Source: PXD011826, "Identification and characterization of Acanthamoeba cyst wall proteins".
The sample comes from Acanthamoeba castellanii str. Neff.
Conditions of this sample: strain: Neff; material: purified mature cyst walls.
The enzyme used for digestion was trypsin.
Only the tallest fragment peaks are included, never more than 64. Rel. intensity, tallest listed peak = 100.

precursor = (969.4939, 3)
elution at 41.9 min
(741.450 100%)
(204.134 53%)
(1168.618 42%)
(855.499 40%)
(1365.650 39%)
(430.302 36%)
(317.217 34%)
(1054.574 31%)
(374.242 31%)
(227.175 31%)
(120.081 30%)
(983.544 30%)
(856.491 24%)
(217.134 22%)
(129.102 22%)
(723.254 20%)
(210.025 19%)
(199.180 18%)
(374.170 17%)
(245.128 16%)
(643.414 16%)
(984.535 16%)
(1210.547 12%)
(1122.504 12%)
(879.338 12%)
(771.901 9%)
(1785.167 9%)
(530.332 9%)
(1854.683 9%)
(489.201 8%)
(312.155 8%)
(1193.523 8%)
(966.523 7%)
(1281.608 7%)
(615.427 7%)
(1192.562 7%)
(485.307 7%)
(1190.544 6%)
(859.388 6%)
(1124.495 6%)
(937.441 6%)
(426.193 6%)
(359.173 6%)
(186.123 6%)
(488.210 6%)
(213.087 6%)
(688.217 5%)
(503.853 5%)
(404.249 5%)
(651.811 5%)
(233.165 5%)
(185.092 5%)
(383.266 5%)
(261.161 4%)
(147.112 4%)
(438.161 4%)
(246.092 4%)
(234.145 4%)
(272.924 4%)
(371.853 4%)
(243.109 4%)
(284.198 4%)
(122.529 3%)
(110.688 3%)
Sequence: LLFLGVGDGGSSFDPFENAQNPDVLLGK 90%
Theoretical neutral mass: 2905.4498 Da
Share of listed intensity explained: 71%
Protein match: Uncharacterized protein (ACA1_145900, L8GDY5)
Position in protein: 539-566
Stretches of unproven order: L4-V6, G7-D14, P15-E17, P22-V24
Fragment assignments:
147.112	y1
204.134	y2
317.217	y3
430.302	y4
741.450	y7
855.499	y8
983.544	y9
1054.574	y10
1168.618	y11
227.175	b2
374.242	b3
643.414	b6
1365.650	b14
129.102	y1-H2O
186.123	y2-H2O
966.523	y9-NH3
937.441	y17-NH3++
199.180	a2
185.092	internal DP-CO
213.087	internal DP
217.134	internal PF-CO
243.109	internal QN
245.128	internal PF
284.198	internal LLG
312.155	internal PDV
374.170	internal PFE
383.266	internal VLLG
426.193	internal NPDV
488.210	internal PFEN
120.081	Imm-F